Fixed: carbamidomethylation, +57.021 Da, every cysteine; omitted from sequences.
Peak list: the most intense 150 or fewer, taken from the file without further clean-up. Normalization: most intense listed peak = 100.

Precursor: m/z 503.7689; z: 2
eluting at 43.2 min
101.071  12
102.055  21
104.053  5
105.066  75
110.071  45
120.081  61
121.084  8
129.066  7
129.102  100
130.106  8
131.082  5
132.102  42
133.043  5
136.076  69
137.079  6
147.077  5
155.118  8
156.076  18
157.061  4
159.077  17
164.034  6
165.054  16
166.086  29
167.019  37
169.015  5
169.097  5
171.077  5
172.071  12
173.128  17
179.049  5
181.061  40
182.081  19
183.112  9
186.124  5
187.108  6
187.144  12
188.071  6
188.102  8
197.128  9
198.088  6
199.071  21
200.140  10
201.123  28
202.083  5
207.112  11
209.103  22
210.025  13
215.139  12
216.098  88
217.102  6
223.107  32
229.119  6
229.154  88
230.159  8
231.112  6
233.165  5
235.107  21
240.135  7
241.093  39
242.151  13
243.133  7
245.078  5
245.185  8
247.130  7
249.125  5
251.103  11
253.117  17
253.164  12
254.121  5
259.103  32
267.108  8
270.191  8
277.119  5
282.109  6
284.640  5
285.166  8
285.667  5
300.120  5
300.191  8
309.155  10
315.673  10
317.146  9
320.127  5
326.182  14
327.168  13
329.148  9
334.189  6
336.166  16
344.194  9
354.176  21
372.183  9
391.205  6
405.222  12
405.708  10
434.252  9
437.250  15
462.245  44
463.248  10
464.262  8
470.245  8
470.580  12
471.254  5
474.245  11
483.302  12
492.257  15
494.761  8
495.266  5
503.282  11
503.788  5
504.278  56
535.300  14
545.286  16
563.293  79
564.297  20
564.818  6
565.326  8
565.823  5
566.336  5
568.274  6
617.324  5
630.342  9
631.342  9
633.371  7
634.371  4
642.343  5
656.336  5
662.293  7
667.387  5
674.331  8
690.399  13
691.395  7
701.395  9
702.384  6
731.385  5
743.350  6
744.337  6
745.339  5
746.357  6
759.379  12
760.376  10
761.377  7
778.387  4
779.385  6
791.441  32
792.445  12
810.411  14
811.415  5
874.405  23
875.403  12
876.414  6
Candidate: SQTGPVHAPL
Est. probability: 0.65
Other candidates: SQTGPVHAPI (0.30)
Leucine and isoleucine cannot be told apart here.
Observed mass: 1005.523 Da
What each peak is (top candidate):
y1: 132.102
y2: 229.154
y3: 300.191
y4: 437.250
y6: 633.371
y7: 690.399
y8: 791.441
b2: 216.098
b3: 317.146
b7^2+: 354.176
b8: 778.387
b2-H2O: 198.088
b2-NH3: 199.071
b3-NH3: 300.120
a2: 188.102
p-H2O^2+: 494.761
int PVH: 334.189
int GPVH: 391.205
int PVHA: 405.222
imm(Q): 101.071
imm(H): 110.071
b2 M+1: 217.102
y2 M+1: 230.159
p-H2O^2+ M+1: 495.266
y6 M+1: 634.371
y8 M+1: 792.445

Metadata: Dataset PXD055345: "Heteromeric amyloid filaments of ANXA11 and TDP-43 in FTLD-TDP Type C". Organism of origin: Homo sapiens. The sample: material: prefrontal cortex, sarkosyl-insoluble filament extract; clinical group: FTLD-TDP type C; extract: sarkosyl-insoluble, chymotrypsin digest; fraction: 1. Peptides were generated by digestion with chymotrypsin. Spectra were acquired by HCD fragmentation; the instrument was Q Exactive Plus.